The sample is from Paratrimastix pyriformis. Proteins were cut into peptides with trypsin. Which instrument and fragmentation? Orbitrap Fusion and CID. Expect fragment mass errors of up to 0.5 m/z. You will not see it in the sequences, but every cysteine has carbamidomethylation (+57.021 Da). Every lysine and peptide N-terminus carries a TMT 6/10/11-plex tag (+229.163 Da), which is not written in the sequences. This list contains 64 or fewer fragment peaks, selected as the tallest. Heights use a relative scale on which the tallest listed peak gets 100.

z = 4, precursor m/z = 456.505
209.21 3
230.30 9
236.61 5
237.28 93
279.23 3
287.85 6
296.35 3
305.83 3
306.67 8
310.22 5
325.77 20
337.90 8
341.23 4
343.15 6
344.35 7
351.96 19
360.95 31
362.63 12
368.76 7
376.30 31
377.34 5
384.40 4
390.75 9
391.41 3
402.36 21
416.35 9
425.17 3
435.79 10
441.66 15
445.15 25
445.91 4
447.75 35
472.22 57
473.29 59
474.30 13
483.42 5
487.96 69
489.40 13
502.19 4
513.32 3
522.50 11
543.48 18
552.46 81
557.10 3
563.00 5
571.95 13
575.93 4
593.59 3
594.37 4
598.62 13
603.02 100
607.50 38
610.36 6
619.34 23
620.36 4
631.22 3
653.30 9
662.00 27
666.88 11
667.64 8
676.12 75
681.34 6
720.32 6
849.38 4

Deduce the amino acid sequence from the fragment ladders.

Converting the precursor at m/z 456.505 (4+) to neutral mass gives 1821.991 Da.

Series: y; read from: C-terminus; start: water plus a proton (19.018):
y1 376.30: +357.28 = K(+229.16)
y2 473.29: +96.99 = P
y3 610.36: +137.07 = H
y4 681.34: +70.98 = A
The gap from the last y ion to the whole peptide (MH+) is 1141.66, which corresponds to a gap (residues unknown)

Reading the b ions from the N-terminus, with a proton (1.007) as the start:
b1 344.35: +343.34 = N with the terminal +229.16
b2 472.22: +127.87 = Q
b3 619.34: +147.12 = F
b4 720.32: +100.98 = T
b5 849.38: +129.06 = E

Across the two ladders, b 849.38 to the complement of y 681.34: 293.29 = maybe H + R; order not shown

Combined: NQFTE{293.29}AHPK. These steps give only the mass of each gap.

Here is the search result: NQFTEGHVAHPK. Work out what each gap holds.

293.29: GHV, 293.149 by calculation
The peptide's calculated mass is 1821.989 Da.

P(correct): 0.99
Peak annotations:
- 237.28: y2++
- 306.67: y6+++
- 325.77: y7+++
- 344.35: b1+
- 376.30: y1+
- 377.34: y1+ 13C
- 390.75: y5++
- 402.36: y9+++
- 472.22: b2+
- 473.29: y2+
- 474.30: y2+ 13C
- 487.96: y7++
- 522.50: b7++
- 543.48: y8-H2O++
- 552.46: y8++
- 571.95: b8++
- 603.02: y9++
- 607.50: b9++
- 610.36: y3+
- 619.34: b3+
- 620.36: b3+ 13C
- 666.88: b10-H2O++
- 676.12: b10++
- 681.34: y4+
- 720.32: b4+
- 849.38: b5+